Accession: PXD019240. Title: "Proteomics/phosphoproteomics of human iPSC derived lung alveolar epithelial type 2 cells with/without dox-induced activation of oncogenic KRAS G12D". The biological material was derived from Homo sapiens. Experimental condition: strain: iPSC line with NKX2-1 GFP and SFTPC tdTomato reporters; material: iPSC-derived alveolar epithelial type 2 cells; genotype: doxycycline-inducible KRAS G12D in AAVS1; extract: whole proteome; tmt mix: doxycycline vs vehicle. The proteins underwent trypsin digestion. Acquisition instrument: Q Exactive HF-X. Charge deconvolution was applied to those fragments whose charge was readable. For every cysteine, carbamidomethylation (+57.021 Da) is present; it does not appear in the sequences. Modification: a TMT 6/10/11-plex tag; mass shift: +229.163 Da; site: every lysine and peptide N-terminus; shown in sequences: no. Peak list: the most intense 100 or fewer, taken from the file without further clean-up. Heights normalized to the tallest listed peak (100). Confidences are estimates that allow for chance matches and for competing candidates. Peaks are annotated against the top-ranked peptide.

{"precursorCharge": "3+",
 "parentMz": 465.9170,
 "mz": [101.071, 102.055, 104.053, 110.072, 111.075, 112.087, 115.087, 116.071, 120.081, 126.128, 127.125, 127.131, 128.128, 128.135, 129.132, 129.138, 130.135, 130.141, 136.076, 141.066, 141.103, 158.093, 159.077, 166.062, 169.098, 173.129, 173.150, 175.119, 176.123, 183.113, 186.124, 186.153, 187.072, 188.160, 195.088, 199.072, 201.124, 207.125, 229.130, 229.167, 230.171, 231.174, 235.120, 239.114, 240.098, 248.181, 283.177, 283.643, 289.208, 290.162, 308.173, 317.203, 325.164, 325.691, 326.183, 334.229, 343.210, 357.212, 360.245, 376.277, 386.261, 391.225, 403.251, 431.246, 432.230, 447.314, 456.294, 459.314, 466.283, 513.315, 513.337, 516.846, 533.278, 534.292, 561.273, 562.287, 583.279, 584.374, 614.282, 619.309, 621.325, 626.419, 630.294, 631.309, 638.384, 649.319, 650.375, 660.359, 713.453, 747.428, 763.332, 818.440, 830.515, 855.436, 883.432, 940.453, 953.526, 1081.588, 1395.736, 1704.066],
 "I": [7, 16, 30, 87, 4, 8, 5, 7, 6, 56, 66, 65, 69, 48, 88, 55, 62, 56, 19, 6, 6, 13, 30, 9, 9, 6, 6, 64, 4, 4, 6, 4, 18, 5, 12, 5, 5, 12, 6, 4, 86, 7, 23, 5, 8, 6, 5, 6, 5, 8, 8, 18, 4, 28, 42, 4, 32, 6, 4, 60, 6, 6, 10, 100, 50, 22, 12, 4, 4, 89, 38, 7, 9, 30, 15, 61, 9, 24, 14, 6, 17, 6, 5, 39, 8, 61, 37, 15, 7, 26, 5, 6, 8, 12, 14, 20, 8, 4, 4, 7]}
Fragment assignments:
y1 +R: 175.119
y3 +PA: 343.210
y4 +L: 456.294
y5 +G: 513.315
y6 +H: 650.375
y6^2+: 325.691
y7 +P: 747.428
b1 +S: 317.203
b2 +N: 431.246
b3 +M: 562.287
b4 +S: 649.319
b6 +PH: 883.432
b7 +G: 940.453
y1-NH3: 158.093
y2-NH3: 229.130
y3-NH3: 326.183
b4-H2O: 631.309
a1: 289.208
a2: 403.251
a3: 534.292
a4: 621.325
a6: 855.436
precursor: 1395.736
internal-PA-CO: 141.103
internal-PA: 169.098
internal-HG: 195.088
internal-PH-CO: 207.125
internal-PH: 235.120
internal-HGL: 308.173
imm M: 104.053
imm H: 110.072
imm R-NH3: 112.087
tag ion: 230.171
tag reporter: 126.128
tag reporter: 127.125
tag reporter: 127.131
tag reporter: 128.128
tag reporter: 128.135
tag reporter: 129.132
tag reporter: 129.138
tag reporter: 130.135
tag reporter: 130.141
imm H 13C: 111.075
y1 13C: 176.123
tag ion 13C: 231.174
Interpretation: SNMSPHGLPAR
P(correct): 99%
Other possibilities: none
Elemental formula: C56[13C]4H99N18[15N]O17S | Cleavages seen: 9 of 10 | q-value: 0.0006 | Organism: Homo sapiens | Precursor neutral mass: 1394.729 Da | Stretches of unproven order: P9-A10